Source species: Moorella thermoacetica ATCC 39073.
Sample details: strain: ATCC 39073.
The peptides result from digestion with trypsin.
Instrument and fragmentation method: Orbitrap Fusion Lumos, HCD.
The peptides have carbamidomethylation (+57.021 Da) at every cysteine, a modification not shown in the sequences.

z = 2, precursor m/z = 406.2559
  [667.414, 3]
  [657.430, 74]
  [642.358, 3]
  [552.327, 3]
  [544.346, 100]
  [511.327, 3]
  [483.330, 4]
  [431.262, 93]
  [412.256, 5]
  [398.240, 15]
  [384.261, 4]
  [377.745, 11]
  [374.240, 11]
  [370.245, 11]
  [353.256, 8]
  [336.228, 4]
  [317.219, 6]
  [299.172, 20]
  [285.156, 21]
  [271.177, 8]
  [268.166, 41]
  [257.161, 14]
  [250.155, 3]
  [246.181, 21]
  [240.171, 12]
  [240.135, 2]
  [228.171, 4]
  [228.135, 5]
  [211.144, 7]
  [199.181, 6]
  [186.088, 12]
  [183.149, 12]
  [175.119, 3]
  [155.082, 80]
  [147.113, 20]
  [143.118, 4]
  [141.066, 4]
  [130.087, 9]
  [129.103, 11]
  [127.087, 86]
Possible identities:
* GPLIGGAVK, probability 99%
Formula: C37H66N10O10
Monoisotopic mass: 810.4963 Da
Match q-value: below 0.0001
Observed mass: 810.497 Da
Order not shown by the fragments: none
Interpreted peaks:
- 127.09: a2
- 129.10: y1-H2O
- 130.09: y1-NH3
- 147.11: y1
- 155.08: b2
- 183.15: internal-PL-CO
- 186.09: internal-GGA
- 211.14: internal-PL
- 228.14: internal-IGG
- 228.17: y2-H2O
- 240.17: a3
- 246.18: y2
- 250.16: b3-H2O
- 268.17: b3
- 285.16: internal-GGAV
- 299.17: internal-IGGA
- 317.22: y3
- 374.24: y4
- 377.75: y8(2+)
- 431.26: y5
- 544.35: y6
- 657.43: y7